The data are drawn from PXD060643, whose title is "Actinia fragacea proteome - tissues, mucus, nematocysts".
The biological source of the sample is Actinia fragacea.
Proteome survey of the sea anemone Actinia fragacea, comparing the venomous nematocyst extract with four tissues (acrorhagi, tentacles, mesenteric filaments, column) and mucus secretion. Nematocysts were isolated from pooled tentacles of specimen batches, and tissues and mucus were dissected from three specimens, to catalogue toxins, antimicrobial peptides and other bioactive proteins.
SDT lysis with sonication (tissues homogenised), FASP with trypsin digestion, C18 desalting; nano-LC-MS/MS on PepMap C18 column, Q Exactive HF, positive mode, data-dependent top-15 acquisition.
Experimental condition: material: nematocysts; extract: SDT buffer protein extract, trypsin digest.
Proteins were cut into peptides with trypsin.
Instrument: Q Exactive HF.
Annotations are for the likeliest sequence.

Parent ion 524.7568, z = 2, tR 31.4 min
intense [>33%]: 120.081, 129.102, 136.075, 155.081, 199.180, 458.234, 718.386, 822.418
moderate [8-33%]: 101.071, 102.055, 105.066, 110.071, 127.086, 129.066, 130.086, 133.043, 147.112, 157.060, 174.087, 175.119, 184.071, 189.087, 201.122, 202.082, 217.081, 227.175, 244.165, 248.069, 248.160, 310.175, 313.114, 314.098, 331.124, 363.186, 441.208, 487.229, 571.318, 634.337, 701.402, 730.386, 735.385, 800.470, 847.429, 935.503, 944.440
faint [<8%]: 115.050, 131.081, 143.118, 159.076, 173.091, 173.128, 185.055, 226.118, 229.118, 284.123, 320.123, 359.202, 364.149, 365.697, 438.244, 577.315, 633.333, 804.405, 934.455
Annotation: y1 (175.119) | y4 (458.234) | y5 (571.318) | y6 (718.386) | y7 (847.429) | y8 (934.455) | b2 (202.082) | b3 (331.124) | y4-NH3 (441.208) | b2-H2O (184.071) | b2-NH3 (185.055) | b3-H2O (313.114) | b3-NH3 (314.098) | a2 (174.087) | int(PGE) (284.123) | int(SEF) (364.149) | imm. E (102.055) | imm. F (120.081)
Likeliest peptide: NSEFLPGER
How sure: 0.99
Modifications: none
Calculated mass: 1047.4985 Da
Mass error: +0.5 ppm
Explained intensity: 40%
Cleavages seen: 6 of 8
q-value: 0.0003
Observed mass: 1047.499 Da
Order not shown by the fragments: P6-E8